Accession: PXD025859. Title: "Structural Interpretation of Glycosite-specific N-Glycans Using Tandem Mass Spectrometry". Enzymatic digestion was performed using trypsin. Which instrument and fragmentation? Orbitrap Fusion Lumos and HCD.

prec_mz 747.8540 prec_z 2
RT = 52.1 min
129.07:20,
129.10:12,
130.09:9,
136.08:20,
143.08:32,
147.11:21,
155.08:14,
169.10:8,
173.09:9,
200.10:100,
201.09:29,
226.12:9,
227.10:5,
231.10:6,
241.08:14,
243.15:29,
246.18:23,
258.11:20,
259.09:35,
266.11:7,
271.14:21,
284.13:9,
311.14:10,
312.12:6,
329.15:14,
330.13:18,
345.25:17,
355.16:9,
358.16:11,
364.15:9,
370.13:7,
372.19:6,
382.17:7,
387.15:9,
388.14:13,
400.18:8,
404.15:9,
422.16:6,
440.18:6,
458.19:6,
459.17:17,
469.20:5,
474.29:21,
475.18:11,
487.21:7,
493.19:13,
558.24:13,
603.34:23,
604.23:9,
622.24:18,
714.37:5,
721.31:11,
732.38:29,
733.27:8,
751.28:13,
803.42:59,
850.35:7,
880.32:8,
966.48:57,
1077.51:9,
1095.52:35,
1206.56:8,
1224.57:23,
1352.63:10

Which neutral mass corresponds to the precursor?
Subtract 1.00728 from the m/z and multiply the result by 2: 1493.693 Da.

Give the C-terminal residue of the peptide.
Lysine, symbol K.

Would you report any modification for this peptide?
Yes, it bears deamidation on Q9 and deamidation on Q10.

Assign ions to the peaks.
147.11 y1 +K | 246.18 y2 +V | 345.25 y3 +V | 474.29 y4 +E | 603.34 y5 +Q[Deamidated] | 732.38 y6 +Q[Deamidated] | 803.42 y7 +A | 966.48 y8 +Y | 1095.52 y9 +E | 1224.57 y10 +E | 1352.63 y12 +GA | 143.08 b2 +AA | 200.10 b3 +G | 271.14 b4 +A | 400.18 b5 +E | 129.10 y1-H2O | 130.09 y1-NH3 | 714.37 y6-H2O | 1077.51 y9-H2O | 1206.56 y10-H2O | 382.17 b5-H2O | 243.15 a4 | 372.19 a5 | 129.07 int AG | 173.09 int AE-CO | 201.09 int AE | 231.10 int EE-CO | 241.08 int EE-H2O | 258.11 int GAE | 259.09 int EE | 312.12 int AEE-H2O | 329.15 int AGAE | 330.13 int AEE | 358.16 int Q[Deamidated]EV | 364.15 int EYA | 370.13 int Q[Deamidated]Q[Deamidated]E-H2O | 387.15 int GAEE | 388.14 int Q[Deamidated]Q[Deamidated]E | 404.15 int EEY-H2O | 422.16 int EEY | 459.17 int AQ[Deamidated]Q[Deamidated]E | 487.21 int Q[Deamidated]Q[Deamidated]EV | 493.19 int AEEY | 136.08 imm. Y

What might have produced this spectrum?
AAGAEEYAQ[Deamidated]Q[Deamidated]EVVK - near certain